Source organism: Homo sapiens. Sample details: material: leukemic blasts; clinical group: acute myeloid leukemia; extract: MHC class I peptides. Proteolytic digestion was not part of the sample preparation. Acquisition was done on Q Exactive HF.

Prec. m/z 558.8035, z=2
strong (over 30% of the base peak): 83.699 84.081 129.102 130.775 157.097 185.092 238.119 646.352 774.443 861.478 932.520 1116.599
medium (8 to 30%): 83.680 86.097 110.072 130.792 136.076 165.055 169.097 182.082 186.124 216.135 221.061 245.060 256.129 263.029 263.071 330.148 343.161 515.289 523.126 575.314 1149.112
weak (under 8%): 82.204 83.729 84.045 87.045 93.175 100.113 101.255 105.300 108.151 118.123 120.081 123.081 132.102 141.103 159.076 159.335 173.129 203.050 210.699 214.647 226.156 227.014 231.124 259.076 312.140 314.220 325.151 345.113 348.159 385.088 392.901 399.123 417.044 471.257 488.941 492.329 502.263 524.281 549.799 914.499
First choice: SPASKAARESL
Estimated confidence: 99%
Alternatives: -
Calculated monoisotopic mass: 1115.5935 Da | Bond coverage: 7 of 10 | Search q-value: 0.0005 | Protein: Rho family-interacting cell polarization regulator 2 (RIPOR2, Q9Y4F9) | Residues: 166-176 | Residues the ladder does not order: A7-S10
Assigned peaks:
ion	m/z
y1	132.102
y5	575.314
y6	646.352
y7	774.443
y8	861.478
y9	932.520
y10^2	515.289
b2	185.092
b3	256.129
b4	343.161
b5	471.257
y9-H2O	914.499
b3-H2O	238.119
b4-H2O	325.151
b6-H2O	524.281
a2	157.097
parent-H2O^2	549.799
parent	1116.599
int(PA-CO)	141.103
int(AS)	159.076
int(PA)	169.097
int(SK)	216.135
immonium E-H2O	84.045
immonium K-NH3	84.081
immonium L/I	86.097